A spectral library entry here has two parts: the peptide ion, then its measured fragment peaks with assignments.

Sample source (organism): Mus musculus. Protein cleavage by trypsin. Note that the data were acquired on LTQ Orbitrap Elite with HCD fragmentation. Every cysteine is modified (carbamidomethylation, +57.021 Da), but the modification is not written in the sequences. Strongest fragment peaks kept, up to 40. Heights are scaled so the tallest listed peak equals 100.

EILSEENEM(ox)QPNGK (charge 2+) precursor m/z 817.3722
136.0613:17
136.6337:9
170.4890:9
172.3644:8
181.5582:50
199.0719:10
204.1343:15 "y_2"
215.1387:29 "a_2"
221.0849:13
225.1226:11 "b_2-H2O"
243.1335:49 "b_2"
244.1651:14
299.0612:15
338.2039:11 "b_3-H2O"
355.0695:51
357.0681:40
415.2295:100 "y_4"
425.2372:13 "b_4-H2O"
443.4984:10
466.1004:10
526.2672:13 "y_5-NH3"
543.2933:10 "y_5"
557.1804:11
687.8058:15
690.3207:27 "y_6"
696.3109:19 "y_12 2+"
696.8073:26 "y_12 2+ isotope"
764.8848:16
799.8273:12
807.8955:87
808.8693:14
864.3041:14
933.4103:38 "y_8"
1062.4462:29 "y_9"
1124.0880:11
1191.4967:16 "y_10"
1278.5262:36 "y_11"
Confidence in the match: 99%

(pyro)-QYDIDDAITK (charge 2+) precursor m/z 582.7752
120.0809:9
129.1022:6 "y_1-H2O"
136.0759:7 "immonium Y"
147.1131:9 "y_1"
157.1335:7
181.5401:8
181.5593:34
185.1644:17
199.1802:7
201.1230:15 "int DI-CO"
213.1595:7
229.1192:5 "int DI"
247.1075:13 "a_2"
248.1601:23 "y_2"
275.1024:11 "b_2"
282.1785:6
329.1565:6
341.1564:19
390.1306:14 "b_3"
475.2194:16
515.3016:5
547.3090:12 "y_5"
564.3312:5
595.3077:6
662.3381:100 "y_6"
737.2801:5
759.2761:8
759.7742:11
773.3950:7
775.4213:18 "y_7"
776.4420:6
782.3902:13
794.7892:6
795.2684:5
816.7842:12
817.2886:16
818.2803:6
951.4759:9
952.4749:12
1068.5184:5
Confidence in the match: 99%